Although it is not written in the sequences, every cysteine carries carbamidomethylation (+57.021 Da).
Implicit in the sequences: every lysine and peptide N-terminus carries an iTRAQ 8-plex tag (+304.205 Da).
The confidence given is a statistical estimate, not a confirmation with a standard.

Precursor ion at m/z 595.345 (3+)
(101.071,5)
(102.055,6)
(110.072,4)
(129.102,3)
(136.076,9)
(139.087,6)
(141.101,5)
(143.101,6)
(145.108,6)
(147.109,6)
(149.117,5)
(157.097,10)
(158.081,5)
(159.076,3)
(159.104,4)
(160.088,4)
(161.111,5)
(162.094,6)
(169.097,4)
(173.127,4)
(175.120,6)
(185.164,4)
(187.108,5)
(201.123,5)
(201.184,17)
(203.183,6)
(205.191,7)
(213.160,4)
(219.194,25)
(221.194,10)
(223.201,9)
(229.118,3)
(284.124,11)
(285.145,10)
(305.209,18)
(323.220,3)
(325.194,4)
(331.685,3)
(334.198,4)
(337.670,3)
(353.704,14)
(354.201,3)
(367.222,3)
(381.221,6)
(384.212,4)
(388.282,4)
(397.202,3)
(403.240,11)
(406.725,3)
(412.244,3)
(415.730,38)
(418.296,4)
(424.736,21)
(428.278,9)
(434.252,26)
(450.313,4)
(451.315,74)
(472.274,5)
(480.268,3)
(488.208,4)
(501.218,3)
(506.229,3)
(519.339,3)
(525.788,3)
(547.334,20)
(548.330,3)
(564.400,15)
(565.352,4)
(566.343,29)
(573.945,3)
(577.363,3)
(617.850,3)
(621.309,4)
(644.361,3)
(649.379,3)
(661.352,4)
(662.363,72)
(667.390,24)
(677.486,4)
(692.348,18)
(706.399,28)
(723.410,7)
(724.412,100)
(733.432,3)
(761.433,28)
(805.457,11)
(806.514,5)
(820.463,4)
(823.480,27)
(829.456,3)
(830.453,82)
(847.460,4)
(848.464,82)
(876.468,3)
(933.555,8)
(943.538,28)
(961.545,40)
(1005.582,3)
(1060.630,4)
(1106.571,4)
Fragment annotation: 451.32 y1, 566.34 y2, 667.39 y3, 334.20 y3^2, 724.41 y4, 823.48 y5, 412.24 y5^2, 434.25 b1, 547.33 b2, 662.36 b3, 761.43 b4, 848.46 b5, 961.55 b6, 548.33 y2-H2O, 649.38 y3-H2O, 325.19 y3-H2O^2, 706.40 y4-H2O, 353.70 y4-H2O^2, 354.20 y4-NH3^2, 403.24 y5-H2O^2, 1005.58 y7-H2O, 830.45 b5-H2O, 943.54 b6-H2O, 519.34 a2, 733.43 a4, 820.46 a5, 933.56 a6, 129.10 internal-VG-CO, 157.10 internal-VG, 159.08 internal-GT, 169.10 internal-VS-H2O, 173.13 internal-SL-CO, 185.16 internal-LV-CO, 187.11 internal-VS, 201.12 internal-SL, 213.16 internal-LV, 229.12 internal-LD, 102.06 E immonium, 305.21 intact tag
Best hit: ELDVSLVGTDK
Confidence: 99%
Modified residues: only the fixed ones
Monoisotopic mass: 1783.0189 Da
Explained intensity: 66%
Backbone bonds with an ion: 10 of 10
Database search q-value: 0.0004
Organism: Phaeodactylum tricornutum

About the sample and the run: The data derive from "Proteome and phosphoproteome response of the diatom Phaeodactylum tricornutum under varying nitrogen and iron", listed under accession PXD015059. The sample derives from Phaeodactylum tricornutum. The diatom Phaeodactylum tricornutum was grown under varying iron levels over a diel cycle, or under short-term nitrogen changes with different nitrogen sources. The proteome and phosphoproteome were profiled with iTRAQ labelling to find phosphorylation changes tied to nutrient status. Conditions of this sample: material: cells. Digestion of the proteins employed trypsin. The measurements were made on LTQ Orbitrap Velos.